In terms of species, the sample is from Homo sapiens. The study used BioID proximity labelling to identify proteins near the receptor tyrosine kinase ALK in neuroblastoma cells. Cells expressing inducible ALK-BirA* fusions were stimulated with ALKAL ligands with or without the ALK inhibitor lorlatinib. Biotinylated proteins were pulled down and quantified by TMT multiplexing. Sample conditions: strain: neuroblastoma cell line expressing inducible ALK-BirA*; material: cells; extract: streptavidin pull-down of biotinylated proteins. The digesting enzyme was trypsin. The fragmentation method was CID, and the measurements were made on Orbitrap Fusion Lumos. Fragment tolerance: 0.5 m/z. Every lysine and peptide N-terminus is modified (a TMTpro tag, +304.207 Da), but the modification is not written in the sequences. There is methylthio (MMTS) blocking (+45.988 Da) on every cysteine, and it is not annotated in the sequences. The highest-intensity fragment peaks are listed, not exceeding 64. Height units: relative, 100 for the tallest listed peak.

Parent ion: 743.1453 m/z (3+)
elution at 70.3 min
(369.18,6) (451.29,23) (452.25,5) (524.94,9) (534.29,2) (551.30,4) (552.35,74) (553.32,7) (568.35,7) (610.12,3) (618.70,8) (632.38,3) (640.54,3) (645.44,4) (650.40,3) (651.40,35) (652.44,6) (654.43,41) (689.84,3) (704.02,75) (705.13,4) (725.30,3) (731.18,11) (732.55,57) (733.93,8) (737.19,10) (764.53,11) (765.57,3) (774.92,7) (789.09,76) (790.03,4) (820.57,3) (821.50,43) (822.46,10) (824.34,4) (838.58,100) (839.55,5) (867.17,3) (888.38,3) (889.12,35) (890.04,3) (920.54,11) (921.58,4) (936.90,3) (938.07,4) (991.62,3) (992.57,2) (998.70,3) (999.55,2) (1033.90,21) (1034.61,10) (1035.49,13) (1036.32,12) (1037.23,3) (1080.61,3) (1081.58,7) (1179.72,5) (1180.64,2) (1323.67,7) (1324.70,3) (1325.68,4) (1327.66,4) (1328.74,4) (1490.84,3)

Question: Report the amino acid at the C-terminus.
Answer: Lysine, written K.

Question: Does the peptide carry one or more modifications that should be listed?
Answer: No, there is none to report.

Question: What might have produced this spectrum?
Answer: KPTISTAVGLVTK (0.99)

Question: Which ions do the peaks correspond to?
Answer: {"b11++": 838.58, "b10++": 789.09, "b8++": 704.02, "y2": 552.35, "b9++": 732.55, "y5": 821.50, "b7++": 654.43, "b12++": 889.12, "y3": 651.40, "y1": 451.29, "y4": 764.53, "y6": 920.54, "y5 13C": 822.46, "b4++": 524.94, "b5++": 568.35, "y2 13C": 553.32, "y3 13C": 652.44, "y1 13C": 452.25, "y9": 1179.72, "y6 13C": 921.58, "y4 13C": 765.57, "y12": 1490.84, "y7": 991.62, "y2-H2O": 534.29, "y9 13C": 1180.64}

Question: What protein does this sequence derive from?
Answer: Histone-lysine N-methyltransferase ASH1L (ASH1L, Q9NR48), residues 273 to 285.

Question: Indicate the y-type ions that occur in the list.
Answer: y1, y2, y3, y4, y5, y6, y7, y9 and y12.

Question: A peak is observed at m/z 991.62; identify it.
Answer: It is y7 at m/z 991.62: the last 7 residues (AVGLVTK), charge 1+.

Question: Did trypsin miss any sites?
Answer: None.